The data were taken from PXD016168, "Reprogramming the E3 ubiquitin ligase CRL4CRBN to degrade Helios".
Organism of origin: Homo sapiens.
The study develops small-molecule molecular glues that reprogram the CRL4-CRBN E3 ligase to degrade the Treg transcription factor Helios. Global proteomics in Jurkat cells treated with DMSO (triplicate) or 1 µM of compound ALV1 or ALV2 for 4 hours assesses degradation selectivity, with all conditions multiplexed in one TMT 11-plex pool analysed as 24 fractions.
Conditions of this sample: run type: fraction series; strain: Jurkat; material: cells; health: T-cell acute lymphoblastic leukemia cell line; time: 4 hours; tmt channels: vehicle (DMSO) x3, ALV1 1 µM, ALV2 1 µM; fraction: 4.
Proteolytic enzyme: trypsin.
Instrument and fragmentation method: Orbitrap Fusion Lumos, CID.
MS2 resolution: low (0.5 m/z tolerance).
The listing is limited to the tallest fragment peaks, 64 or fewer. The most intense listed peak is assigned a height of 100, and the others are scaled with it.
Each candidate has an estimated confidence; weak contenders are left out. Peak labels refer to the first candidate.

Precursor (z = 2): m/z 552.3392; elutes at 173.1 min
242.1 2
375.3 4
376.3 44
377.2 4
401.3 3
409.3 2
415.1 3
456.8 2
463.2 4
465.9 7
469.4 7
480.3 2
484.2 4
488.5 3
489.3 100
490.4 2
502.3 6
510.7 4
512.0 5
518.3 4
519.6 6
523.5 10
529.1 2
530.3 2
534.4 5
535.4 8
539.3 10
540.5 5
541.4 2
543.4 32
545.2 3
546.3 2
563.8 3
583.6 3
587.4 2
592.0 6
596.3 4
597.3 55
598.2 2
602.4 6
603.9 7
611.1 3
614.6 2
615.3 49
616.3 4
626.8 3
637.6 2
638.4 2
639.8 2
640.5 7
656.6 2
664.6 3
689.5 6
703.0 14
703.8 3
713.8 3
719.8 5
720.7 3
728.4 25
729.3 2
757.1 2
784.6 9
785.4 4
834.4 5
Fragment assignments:
  376.3 y1
  489.3 y2
  602.4 y3
  689.5 y4
  415.1 b3
  502.3 b4
  615.3 b5
  728.4 b6
  484.2 b4-H2O
  597.3 b5-H2O
  543.4 p-H2O^2+
  377.2 y1 iso1
  490.4 y2 iso1
  616.3 b5 iso1
  729.3 b6 iso1
Ranked matches:
1) [Acetyl]-MLQSIIK[TMT6plex] (prob. 0.50)
2) [Acetyl]-MLQSLLK[TMT6plex] (prob. 0.50)
The I/L forms fit the peaks equally well.
Observed mass: 1102.664 Da